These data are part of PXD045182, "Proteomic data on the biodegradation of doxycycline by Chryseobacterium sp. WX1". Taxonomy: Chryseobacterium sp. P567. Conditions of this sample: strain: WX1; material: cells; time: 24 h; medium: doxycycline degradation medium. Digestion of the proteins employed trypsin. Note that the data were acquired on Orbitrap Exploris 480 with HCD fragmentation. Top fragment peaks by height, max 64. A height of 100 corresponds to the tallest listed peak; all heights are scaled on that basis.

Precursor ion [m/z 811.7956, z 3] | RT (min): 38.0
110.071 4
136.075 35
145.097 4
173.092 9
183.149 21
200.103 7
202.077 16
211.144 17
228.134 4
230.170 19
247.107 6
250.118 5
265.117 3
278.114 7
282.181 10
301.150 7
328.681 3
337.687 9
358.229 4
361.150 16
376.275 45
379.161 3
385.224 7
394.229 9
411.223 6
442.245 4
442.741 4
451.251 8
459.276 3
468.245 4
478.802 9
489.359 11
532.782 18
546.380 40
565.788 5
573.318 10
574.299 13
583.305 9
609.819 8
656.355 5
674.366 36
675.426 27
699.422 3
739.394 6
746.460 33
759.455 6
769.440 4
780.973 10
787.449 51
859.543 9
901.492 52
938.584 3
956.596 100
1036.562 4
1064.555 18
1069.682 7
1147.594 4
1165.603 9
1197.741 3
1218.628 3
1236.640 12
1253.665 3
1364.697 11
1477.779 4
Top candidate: [TMT6plex]-QTNTINYTAQLPLAQ[Deamidated]GIK[TMT6plex]
Reliability: 0.99
Lower-ranked matches: none in contention
Explained intensity: 83%; Cleavages seen: 17 of 17; Observed mass: 2432.365 Da
What each peak is:
110.071 4 (?)
136.075 35 (immonium Y)
145.097 4 (internal TA-CO)
173.092 9 (internal TA)
183.149 21 (internal LP-CO)
200.103 7 (internal AQ)
202.077 16 (?)
211.144 17 (internal LP)
228.134 4 (internal IN)
230.170 19 (intact tag)
247.107 6 (internal YT-H2O)
250.118 5 (internal NY-CO)
265.117 3 (internal YT)
278.114 7 (internal NY)
282.181 10 (internal PLA)
301.150 7 (internal TAQ)
328.681 3 (?)
337.687 9 (?)
358.229 4 (b1)
361.150 16 (internal NYT-H2O)
376.275 45 (y1)
379.161 3 (internal NYT)
385.224 7 (?)
394.229 9 (?)
411.223 6 (internal PLAQ[Deamidated])
442.245 4 (b2-NH3)
442.741 4 (?)
451.251 8 (?)
459.276 3 (b2)
468.245 4 (internal PLAQ[Deamidated]G)
478.802 9 (y7 2+)
489.359 11 (y2)
532.782 18 (?)
546.380 40 (y3)
565.788 5 (?)
573.318 10 (b3)
574.299 13 (?)
583.305 9 (?)
609.819 8 (?)
656.355 5 (b4-H2O)
674.366 36 (b4)
675.426 27 (y4)
699.422 3 (?)
739.394 6 (?)
746.460 33 (y5)
759.455 6 (a5)
769.440 4 (b5-H2O)
780.973 10 (?)
787.449 51 (b5)
859.543 9 (y6)
901.492 52 (b6)
938.584 3 (?)
956.596 100 (y7)
1036.562 4 (a7)
1064.555 18 (b7)
1069.682 7 (y8)
1147.594 4 (b8-H2O)
1165.603 9 (b8)
1197.741 3 (y9)
1218.628 3 (b9-H2O)
1236.640 12 (b9)
1253.665 3 (?)
1364.697 11 (b10)
1477.779 4 (b11)